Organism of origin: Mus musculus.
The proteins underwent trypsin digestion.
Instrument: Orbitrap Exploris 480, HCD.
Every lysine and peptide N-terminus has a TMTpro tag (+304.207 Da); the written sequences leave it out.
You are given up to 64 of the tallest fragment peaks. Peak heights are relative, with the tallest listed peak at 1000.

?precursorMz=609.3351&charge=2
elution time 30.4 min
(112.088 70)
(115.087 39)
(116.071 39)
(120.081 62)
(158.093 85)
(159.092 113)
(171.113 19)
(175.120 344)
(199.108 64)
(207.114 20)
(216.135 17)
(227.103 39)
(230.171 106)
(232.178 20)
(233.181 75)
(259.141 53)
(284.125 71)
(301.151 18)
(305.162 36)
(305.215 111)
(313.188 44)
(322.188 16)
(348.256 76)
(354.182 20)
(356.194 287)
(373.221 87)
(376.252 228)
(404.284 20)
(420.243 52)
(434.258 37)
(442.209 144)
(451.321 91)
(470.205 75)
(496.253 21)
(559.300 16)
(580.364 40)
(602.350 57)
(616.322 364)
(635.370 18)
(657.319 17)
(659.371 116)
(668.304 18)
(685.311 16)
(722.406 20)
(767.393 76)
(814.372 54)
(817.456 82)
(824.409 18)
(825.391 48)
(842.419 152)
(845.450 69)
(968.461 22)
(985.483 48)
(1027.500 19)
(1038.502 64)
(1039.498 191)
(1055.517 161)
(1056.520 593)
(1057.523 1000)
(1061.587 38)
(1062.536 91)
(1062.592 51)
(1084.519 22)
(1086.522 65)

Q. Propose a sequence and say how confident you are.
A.
- APEGWPTR	98%

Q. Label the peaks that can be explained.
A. 112.088 imm. R-NH3, 158.093 y1-NH3, 159.092 imm. W, 175.120 y1, 259.141 y2-NH3, 284.125 PEG internal, 305.215 intact tag, 348.256 a1, 356.194 y3-NH3, 373.221 y3, 376.252 b1, 442.209 GWPT internal, 470.205 PEGW internal, 559.300 y4, 602.350 b3, 616.322 y5, 659.371 b4, 668.304 PEGWPT internal, 817.456 a5, 824.409 y7-H2O, 825.391 y7-NH3, 842.419 y7, 845.450 b5
Probable co-eluting peptide: VGSSSSSFR, charge 2, m/z 609.33; its peaks: 322.188 y2, 496.253 y4, 635.370 b4, 722.406 b5, 814.372 y8